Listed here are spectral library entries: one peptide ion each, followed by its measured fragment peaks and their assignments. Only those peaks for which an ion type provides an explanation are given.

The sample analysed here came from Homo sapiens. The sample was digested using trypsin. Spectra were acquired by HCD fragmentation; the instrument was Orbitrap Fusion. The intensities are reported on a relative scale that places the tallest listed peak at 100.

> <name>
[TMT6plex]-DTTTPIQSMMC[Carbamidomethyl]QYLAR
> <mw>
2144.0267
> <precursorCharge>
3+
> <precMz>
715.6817
mass I(rel) Ion
101.071 7.2 imm. Q
104.053 6.5 imm. M
133.043 8.6 imm. C(cam)
136.076 5.4 imm. Y
175.119 14.8 y(1)+
183.149 16.0 int. PI-CO
198.087 8.0 int. QS-H2O
211.144 6.1 int. PI
216.098 4.4 int. QS
230.170 12.0 whole tag
246.156 11.7 y(2)+
289.097 5.2 int. C[Carbamidomethyl]Q
339.202 12.3 int. PIQ
359.240 7.8 y(3)+
446.244 4.5 b(2)+
522.304 11.1 y(4)+
529.284 7.0 b(3)-H2O+
547.293 15.6 b(3)+
620.347 10.4 a(4)+
630.330 43.9 b(4)-H2O+
635.282 4.1 y(10)-H2O++
648.341 100.0 b(4)+
650.359 13.9 y(5)+
810.394 39.7 y(6)+
830.484 10.8 a(6)+
858.478 40.2 b(6)+
941.434 48.3 y(7)+
986.535 6.8 b(7)+
1055.559 10.6 b(8)-H2O+
1072.473 19.9 y(8)+
1073.573 5.3 b(8)+
1159.506 43.5 y(9)+
1269.552 5.9 y(10)-H2O+
1270.544 11.1 y(10)-NH3+
1287.564 22.2 y(10)+
How sure: firm

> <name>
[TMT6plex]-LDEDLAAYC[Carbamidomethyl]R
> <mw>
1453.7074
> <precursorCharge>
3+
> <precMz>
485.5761
mass I(rel) Ion
102.055 2.2 imm. E
115.086 2.9 int. AA-CO
133.043 1.8 imm. C(cam)
136.076 7.0 imm. Y
143.081 1.3 int. AA
158.092 1.8 y(1)-NH3+
175.119 8.1 y(1)+
230.170 6.2 whole tag
249.610 2.1 y(3)++
315.260 1.8 a(1)+
318.123 8.5 y(2)-NH3+
324.101 2.1 int. YC[Carbamidomethyl]
335.149 7.5 y(2)+
343.254 4.4 b(1)+
458.281 11.9 b(2)+
481.186 3.1 y(3)-NH3+
498.213 24.4 y(3)+
552.224 1.4 y(4)-NH3+
559.328 1.9 a(3)+
569.250 42.3 y(4)+
587.324 15.2 b(3)+
640.287 34.0 y(5)+
684.340 1.6 b(4)-H2O+
702.351 100.0 b(4)+
753.370 2.7 y(6)+
787.441 3.2 a(5)+
815.435 21.0 b(5)+
886.473 5.1 b(6)+
How sure: firm

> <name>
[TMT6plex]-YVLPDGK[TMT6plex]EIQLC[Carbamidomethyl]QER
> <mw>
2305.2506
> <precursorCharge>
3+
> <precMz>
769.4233
mass I(rel) Ion
136.076 4.5 imm. Y
175.119 28.2 y(1)+
230.170 43.4 whole tag
304.162 7.2 y(2)+
365.238 10.6 a(1)+
393.233 25.7 b(1)+
464.307 5.4 a(2)+
492.302 30.3 b(2)+
577.390 5.1 a(3)+
605.386 38.3 b(3)+
616.374 3.8 b(7)++
680.896 20.0 b(8)++
705.335 5.8 y(5)+
737.444 13.3 b(9)++
745.405 100.0 y(10)++
763.421 8.7 prec-H2O+++
801.469 18.0 b(10)++
817.466 47.2 b(5)+
833.392 7.1 y(6)+
851.442 40.0 y(12)++
858.014 8.0 b(11)++
907.989 18.4 y(13)++
938.018 5.2 b(12)++
946.478 10.0 y(7)+
957.521 15.0 y(14)++
1066.575 12.1 b(14)++
1701.878 7.0 y(12)+
How sure: firm